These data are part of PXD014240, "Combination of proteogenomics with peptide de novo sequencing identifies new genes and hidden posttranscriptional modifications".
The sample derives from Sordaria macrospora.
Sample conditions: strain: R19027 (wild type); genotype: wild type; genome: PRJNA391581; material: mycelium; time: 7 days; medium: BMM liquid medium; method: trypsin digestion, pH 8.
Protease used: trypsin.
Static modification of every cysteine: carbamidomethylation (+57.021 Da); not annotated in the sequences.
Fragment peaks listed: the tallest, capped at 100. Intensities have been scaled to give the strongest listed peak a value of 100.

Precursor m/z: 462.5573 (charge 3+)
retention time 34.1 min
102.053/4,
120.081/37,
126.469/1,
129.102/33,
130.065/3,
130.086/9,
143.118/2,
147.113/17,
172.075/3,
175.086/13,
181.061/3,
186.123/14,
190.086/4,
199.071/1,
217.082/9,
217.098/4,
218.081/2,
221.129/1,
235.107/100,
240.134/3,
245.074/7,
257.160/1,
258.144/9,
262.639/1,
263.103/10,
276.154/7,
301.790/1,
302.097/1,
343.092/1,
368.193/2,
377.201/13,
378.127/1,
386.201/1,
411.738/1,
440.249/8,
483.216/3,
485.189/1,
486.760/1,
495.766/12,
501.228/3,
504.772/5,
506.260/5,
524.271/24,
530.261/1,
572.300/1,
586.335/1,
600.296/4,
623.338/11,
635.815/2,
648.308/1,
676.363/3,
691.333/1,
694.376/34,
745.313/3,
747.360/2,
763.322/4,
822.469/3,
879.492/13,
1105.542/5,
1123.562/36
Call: DFDEGKAVFTEK (almost certain, 99%)
PTMs: none | Elemental formula: C62H92N14O22 | Mass error: -0.7 ppm | Share of listed intensity explained: 86% | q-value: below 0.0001 | From protein: Protein disulfide-isomerase (SMACR_00384, A0A8S8ZR77) | Protein positions: 201-212
Fragment ions: imm F (120.081), y1-H2O (129.102), y1-NH3 (130.086), y1 (147.113), int(GK) (186.123), int(DE-CO) (217.082), a2 (235.107), int(DE) (245.074), int(GKA) (257.160), y2-H2O (258.144), y4^2 (262.639), b2 (263.103), y2 (276.154), int(DEG) (302.097), y3 (377.201), b3 (378.127), int(EGKA) (386.201), y7^2 (411.738), y8^2 (440.249), y9-H2O^2 (495.766), y9^2 (504.772), y4-H2O (506.260), y4 (524.271), y5 (623.338), y11^2 (635.815), y6-H2O (676.363), y6 (694.376), b7-H2O (745.313), b7 (763.322), y7 (822.469), y8 (879.492), y10-H2O (1105.542), y10 (1123.562)